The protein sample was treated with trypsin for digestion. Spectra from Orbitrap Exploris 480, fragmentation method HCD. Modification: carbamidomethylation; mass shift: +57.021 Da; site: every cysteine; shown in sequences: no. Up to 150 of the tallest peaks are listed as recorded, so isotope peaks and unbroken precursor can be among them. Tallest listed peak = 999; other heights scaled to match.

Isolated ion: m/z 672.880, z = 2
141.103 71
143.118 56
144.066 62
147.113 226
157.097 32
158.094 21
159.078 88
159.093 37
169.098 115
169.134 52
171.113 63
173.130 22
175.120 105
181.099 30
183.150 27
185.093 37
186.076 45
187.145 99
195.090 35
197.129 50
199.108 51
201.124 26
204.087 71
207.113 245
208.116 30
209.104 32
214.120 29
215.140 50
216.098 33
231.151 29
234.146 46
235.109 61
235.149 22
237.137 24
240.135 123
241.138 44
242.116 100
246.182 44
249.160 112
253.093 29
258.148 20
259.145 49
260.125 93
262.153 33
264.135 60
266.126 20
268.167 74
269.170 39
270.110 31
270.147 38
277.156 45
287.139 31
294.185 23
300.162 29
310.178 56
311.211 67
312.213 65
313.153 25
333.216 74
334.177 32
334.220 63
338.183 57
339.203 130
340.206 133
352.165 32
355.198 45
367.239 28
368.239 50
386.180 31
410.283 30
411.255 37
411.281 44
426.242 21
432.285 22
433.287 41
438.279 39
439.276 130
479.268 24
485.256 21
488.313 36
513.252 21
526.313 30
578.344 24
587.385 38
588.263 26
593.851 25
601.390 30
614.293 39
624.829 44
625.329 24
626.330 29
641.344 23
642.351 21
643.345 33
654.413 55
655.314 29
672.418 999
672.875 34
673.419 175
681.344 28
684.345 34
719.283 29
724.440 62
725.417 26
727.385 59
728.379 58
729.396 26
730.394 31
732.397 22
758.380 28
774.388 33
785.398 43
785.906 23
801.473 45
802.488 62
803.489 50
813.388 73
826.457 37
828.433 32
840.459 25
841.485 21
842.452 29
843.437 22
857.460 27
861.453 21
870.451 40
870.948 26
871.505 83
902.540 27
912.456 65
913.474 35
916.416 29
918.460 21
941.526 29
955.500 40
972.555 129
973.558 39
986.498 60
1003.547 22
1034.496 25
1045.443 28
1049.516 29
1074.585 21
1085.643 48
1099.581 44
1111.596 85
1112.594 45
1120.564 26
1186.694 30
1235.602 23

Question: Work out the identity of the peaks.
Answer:
  147.11 y1
  159.08 b2
  242.12 b3-H2O
  246.18 y2
  260.13 b3
  355.20 b4-H2O
  485.26 int TFHV
  488.31 y4
  587.39 y5
  593.85 y10++
  724.44 y6
  730.39 a7
  758.38 b7
  857.46 b8
  871.51 y7
  972.56 y8
  973.56 y8 isotope
  986.50 b9
  1085.64 y9
  1099.58 b10
  1186.69 y10

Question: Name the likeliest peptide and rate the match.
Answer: SATLTFHVELVK (firm)

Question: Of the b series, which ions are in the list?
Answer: b2, b3, b7, b8, b9 and b10.